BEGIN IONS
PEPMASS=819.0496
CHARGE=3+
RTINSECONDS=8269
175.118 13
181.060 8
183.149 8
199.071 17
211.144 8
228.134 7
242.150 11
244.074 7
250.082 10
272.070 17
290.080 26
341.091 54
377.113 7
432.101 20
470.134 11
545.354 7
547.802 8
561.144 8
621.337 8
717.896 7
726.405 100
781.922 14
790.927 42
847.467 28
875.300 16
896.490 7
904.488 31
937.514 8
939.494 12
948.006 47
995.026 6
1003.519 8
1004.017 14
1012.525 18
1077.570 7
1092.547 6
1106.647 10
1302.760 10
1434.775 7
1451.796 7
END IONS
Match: [-17.0265]-QC[+57.0215]C[+57.0215]ESNLEPLFSGYIETLRR (near certain)
Calculated monoisotopic mass: 2454.1308 Da | Cleavages seen: 11 of 19 | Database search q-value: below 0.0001 | Precursor neutral mass: 2454.127 Da | Order not shown by the fragments: Q1-C2, P9-L10, S12-E16, T17-R19
Identified fragments: y1 at 175.12, int. PL-28 at 183.15, int. PL at 211.14, int. NL at 228.13, a2 at 244.07, b2 at 272.07, int. C[+57.0215]E at 290.08, int. C[+57.0215]ES at 377.11, b3 at 432.10, y4 at 545.35, y9^2 at 547.80, b4 at 561.14, y10^2 at 621.34, y12-17^2 at 717.90, y12^2 at 726.41, y13-18^2 at 781.92, y13^2 at 790.93, y14^2 at 847.47, b7 at 875.30, y15^2 at 904.49, y16-17^2 at 939.49, y16^2 at 948.01, y17-18^2 at 1003.52, y17-17^2 at 1004.02, y17^2 at 1012.53, y9-17 at 1077.57, y18^2 at 1092.55, y12-17 at 1434.78, y12 at 1451.80

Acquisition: Biological source: Homo sapiens. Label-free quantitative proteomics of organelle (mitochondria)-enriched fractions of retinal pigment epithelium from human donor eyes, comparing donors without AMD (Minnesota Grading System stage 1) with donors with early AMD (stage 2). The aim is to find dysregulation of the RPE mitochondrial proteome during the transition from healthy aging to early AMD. Enzyme: trypsin. Spectrometer: Orbitrap Fusion Lumos.